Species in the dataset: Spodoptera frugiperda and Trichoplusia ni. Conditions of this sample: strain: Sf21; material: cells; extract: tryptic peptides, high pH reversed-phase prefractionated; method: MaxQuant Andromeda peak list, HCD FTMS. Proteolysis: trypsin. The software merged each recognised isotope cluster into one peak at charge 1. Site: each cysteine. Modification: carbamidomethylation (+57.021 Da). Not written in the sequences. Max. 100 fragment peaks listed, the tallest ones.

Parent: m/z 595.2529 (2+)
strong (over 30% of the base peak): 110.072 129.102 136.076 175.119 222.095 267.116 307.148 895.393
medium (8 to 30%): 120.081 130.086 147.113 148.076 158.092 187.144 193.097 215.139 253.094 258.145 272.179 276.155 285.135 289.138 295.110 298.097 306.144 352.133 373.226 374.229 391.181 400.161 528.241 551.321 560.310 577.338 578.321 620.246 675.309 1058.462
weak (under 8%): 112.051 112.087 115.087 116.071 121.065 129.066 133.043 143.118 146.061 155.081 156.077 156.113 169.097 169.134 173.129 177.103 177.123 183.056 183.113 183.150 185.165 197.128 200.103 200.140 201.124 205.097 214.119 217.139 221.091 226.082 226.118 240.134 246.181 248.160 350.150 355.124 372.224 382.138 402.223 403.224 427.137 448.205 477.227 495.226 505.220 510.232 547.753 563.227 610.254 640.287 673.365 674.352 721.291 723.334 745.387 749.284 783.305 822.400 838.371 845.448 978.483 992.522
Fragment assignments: 147.113: y1, 276.155: y2, 391.181: y3, 528.241: y4, 675.309: y5, 838.371: y6, 895.393: y7, 448.205: y7(2+), 1058.462: y8, 295.110: b2, 352.133: b3, 400.161: b6(2+), 129.102: y1-18, 130.086: y1-17, 258.145: y2-18, 510.232: y4-18, 267.116: a2, 193.097: int YG-28, 221.091: int YG, 253.094: int HD, 285.135: int FH, 382.138: int HDE, 505.220: int GYFH, 563.227: int YFHD, 110.072: Imm-H, 120.081: Imm-F, 136.076: Imm-Y
Candidates, best first:
- MYGYFHDEK (99%)
Modified residues: none
Error: +0.2 ppm
Intensity explained: 49%
Bond coverage: 8 of 8
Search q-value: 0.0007
Observed mass: 1188.491 Da
Order not fixed by the main ion series: none